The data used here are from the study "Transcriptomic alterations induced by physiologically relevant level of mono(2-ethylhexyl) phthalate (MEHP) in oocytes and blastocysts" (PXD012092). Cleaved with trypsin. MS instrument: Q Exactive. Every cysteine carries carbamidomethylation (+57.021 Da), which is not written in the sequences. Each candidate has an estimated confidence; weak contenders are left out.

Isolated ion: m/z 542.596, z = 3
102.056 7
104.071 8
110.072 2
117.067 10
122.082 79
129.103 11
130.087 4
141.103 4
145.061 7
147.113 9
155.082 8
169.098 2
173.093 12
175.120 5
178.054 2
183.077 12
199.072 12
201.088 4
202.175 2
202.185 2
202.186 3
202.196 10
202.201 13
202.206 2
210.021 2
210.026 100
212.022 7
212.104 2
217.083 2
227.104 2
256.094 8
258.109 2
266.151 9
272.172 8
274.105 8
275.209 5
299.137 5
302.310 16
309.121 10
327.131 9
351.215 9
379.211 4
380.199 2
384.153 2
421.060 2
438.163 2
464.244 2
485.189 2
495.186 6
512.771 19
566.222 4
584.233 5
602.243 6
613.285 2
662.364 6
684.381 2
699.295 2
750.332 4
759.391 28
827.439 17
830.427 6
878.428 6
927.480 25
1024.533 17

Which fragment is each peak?
102.056 a1 | 129.103 y1-H2O | 130.087 y1-NH3 | 147.113 y1 | 173.093 a2 | 183.077 b2-H2O | 201.088 b2 | 256.094 internal-GSE-H2O | 258.109 b3 | 266.151 internal-APP | 274.105 internal-GSE | 275.209 y2 | 327.131 b4-H2O | 380.199 y6++ | 464.244 y8++ | 485.189 internal-PEEE | 512.771 y9++ | 584.233 b7-H2O | 602.243 b7 | 613.285 internal-PEEEK | 699.295 b8 | 759.391 y6 | 830.427 y7 | 927.480 y8 | 1024.533 y9

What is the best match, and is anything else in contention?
{"EAGSEGAPPAPEEEKK": "secure, 99%"}

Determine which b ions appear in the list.
b2, b3, b7 and b8.